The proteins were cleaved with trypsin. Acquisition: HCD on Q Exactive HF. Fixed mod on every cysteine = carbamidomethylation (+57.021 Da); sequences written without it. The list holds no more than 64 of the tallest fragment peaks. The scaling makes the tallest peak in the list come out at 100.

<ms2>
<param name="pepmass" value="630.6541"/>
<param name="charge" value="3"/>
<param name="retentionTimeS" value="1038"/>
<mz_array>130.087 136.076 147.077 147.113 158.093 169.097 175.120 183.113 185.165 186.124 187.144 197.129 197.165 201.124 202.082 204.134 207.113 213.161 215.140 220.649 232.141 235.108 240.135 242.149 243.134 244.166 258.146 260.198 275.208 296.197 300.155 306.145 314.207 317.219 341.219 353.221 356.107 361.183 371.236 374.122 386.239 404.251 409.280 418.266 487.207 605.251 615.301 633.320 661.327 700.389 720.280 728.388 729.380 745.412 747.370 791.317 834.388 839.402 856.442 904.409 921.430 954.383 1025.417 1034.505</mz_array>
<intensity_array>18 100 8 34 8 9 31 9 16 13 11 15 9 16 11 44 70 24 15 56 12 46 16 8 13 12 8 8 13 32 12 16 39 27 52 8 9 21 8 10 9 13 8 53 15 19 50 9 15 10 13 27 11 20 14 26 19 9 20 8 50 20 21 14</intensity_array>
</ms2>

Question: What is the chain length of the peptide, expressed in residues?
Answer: Residues: 16.

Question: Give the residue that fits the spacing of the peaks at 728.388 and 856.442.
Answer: Difference 128.054, in line with glutamine (Q) (residue mass 128.059).

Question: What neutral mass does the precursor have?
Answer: The neutral mass is 1888.940 Da, from (m/z − 1.00728) × 3.

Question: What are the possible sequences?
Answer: KIEEDLQISSNNDEKK
How sure: 98%
Other candidates: none close

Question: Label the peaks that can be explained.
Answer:
147.11,y(1)+ +K
275.21,y(2)+ +K
404.25,y(3)+ +E
633.32,y(5)+ +ND
747.37,y(6)+ +N
834.39,y(7)+ +S
921.43,y(8)+ +S
1034.51,y(9)+ +I
615.30,b(5)+
728.39,b(6)+ +L
856.44,b(7)+ +Q
130.09,y(1)-NH3+
386.24,y(3)-H2O+
904.41,y(8)-NH3+
353.22,b(3)-H2O+
700.39,a(6)+
356.11,int EED-H2O
374.12,int EED
487.21,int IEED